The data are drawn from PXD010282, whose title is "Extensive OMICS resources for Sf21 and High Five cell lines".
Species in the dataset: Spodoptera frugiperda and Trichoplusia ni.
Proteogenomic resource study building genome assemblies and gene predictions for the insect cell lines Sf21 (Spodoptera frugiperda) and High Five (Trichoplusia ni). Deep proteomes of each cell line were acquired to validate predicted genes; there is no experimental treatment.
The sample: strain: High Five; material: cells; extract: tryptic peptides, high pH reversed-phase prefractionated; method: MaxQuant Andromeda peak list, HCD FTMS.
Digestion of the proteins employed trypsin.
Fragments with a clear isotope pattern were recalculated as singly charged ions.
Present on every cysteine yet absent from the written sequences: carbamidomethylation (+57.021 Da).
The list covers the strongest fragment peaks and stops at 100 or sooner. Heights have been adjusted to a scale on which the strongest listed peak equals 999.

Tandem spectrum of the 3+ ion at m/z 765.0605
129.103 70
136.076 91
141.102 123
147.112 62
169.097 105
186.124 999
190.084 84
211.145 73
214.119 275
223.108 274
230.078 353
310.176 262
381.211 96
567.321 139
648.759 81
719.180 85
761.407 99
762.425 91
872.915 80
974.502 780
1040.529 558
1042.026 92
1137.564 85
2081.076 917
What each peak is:
- y1 +K, 147.112
- y2 +Y, 310.176
- y3 +A, 381.211
- y5 +SV, 567.321
- y13++, 761.407
- y18++, 1040.529
- b2 +NV, 214.119
- y1-H2O, 129.103
- a2, 186.124
- int. DN, 230.078
- immonium Y, 136.076
Suggested sequence: NVSDNELTVEERNLLSVAYK (probable)
Elemental formula: C98H161N27O36
Precursor mass error: -0.0 ppm
Matched intensity: 51%
Measured neutral mass: 2292.160 Da
Order not fixed by the main ion series: N1-V2, S3-L7, T8-L15, S16-V17